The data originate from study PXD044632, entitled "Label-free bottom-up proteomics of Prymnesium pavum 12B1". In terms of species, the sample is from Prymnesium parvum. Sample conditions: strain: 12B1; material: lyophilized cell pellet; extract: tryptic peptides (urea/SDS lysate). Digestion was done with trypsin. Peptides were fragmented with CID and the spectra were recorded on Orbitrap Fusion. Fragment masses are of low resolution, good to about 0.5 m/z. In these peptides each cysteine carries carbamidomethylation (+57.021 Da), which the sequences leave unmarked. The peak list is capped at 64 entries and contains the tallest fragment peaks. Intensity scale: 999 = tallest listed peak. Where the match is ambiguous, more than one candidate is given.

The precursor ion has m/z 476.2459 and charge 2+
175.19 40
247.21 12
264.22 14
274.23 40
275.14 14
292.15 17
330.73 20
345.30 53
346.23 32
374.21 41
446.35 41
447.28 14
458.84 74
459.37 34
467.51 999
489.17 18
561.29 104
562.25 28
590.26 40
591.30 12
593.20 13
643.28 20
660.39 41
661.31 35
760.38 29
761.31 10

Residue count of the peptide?
Its length is 8 residues.

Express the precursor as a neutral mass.
Neutral mass: 950.477 Da; formula: (m/z − 1.00728) × 2.

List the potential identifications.
QYVDTAVR, near certain, 99%

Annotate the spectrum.
467.51 parent-H2O^2, 561.29 y5, 345.30 y3, 374.21 b3-NH3, 446.35 y4, 590.26 b5-NH3, 175.19 y1, 760.38 b7-NH3, 562.25 y5+i, 330.73 y6^2, 292.15 b2, 447.28 y4+i, 264.22 a2, 591.30 b5-NH3+i, 761.31 b7-NH3+i

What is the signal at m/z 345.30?
You are looking at y3 at m/z 345.30, which corresponds to the last 3 residues (AVR), charge 1+.

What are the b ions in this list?
b2.

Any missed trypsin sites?
It has none.

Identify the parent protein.
40S ribosomal protein S3 (AB1Y20_010291, A0AB34K8H5), residues 166 to 173.